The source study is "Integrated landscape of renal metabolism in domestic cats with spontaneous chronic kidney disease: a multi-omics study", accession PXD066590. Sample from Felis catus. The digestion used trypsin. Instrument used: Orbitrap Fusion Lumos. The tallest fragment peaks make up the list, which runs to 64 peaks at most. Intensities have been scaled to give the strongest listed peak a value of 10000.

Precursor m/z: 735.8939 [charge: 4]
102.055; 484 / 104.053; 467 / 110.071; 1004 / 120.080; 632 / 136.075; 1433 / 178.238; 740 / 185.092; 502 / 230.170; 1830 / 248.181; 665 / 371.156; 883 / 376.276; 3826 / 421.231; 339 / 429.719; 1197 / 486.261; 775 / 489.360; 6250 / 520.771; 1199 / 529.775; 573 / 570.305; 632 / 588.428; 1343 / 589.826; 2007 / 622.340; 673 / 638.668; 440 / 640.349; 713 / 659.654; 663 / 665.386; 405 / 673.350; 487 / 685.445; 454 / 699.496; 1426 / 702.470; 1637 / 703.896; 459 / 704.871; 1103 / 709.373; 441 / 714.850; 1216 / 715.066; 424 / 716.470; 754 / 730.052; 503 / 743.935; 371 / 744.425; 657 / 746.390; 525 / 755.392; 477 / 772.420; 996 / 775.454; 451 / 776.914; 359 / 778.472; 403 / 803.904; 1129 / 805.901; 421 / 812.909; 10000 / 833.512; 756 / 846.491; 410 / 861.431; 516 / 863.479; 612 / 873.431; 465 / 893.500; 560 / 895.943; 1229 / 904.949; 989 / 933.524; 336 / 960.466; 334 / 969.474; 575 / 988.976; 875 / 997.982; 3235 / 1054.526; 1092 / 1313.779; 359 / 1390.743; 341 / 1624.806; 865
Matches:
- (+229.16)-EK(+229.16)PSYDTETDPSEGLMNVLK(+229.16), probability 99%
Mods: a TMT 6/10/11-plex tag on the N-terminus, a TMT 6/10/11-plex tag on K2 and a TMT 6/10/11-plex tag on K20 | Formula: C120[13C]12H213N26[15N]3O43S | Calculated mass: 2939.5406 Da | Precursor error: +2.0 ppm | Intensity explained: 68% | Backbone bonds with an ion: 15 of 19 | Protein's organism: Felis catus | Residues whose order the peaks leave open: E1-K2, P3-D6
Ion assignments: [(812.91, "b10++"), (489.36, "y2"), (376.28, "y1"), (997.98, "b14++"), (589.83, "b6++"), (230.17, "cleaved tag"), (702.47, "y4"), (136.08, "Imm-Y"), (588.43, "y3"), (895.94, "b12-H2O++"), (803.90, "b10-H2O++"), (704.87, "b8++"), (1054.53, "b15++"), (904.95, "b12++"), (371.16, "internal PSEG"), (988.98, "b14-H2O++"), (1624.81, "b10"), (833.51, "y5"), (716.47, "b2"), (640.35, "b7++"), (969.47, "b13++"), (746.39, "b9-H2O++"), (861.43, "b11++"), (185.09, "internal PS"), (102.06, "Imm-E"), (755.39, "b9++"), (104.05, "Imm-M"), (685.45, "y4-NH3"), (960.47, "b13-H2O++")]